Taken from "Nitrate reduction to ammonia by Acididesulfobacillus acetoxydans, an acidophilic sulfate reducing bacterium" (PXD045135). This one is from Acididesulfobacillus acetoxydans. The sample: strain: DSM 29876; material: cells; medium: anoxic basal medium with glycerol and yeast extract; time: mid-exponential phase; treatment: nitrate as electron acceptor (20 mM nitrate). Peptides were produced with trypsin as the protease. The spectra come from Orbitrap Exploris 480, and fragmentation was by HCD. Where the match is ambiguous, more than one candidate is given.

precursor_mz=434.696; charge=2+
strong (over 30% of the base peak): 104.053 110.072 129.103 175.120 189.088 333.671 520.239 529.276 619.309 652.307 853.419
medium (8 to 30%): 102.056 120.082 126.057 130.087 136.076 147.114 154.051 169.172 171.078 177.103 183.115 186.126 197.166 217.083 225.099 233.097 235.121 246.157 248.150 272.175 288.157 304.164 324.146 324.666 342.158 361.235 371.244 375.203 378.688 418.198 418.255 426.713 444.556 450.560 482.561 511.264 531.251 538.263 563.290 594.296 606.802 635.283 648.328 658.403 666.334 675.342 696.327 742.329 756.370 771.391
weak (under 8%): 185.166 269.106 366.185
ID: SENYEAR (confidence 99%)
Mods: none; Formula: C35H53N11O15; Theoretical neutral mass: 867.3723 Da; Matched intensity: 22%; Backbone bonds with an ion: 5 of 6; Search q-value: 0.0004; Species: Acididesulfobacillus acetoxydans; Measured neutral mass: 867.377 Da
Fragment assignments: y1 (175.12), y2 (246.16), y3 (375.20), y4 (538.26), y5 (652.31), b2 (217.08), y5-NH3 (635.28), a2 (189.09), immonium E (102.06), immonium Y (136.08)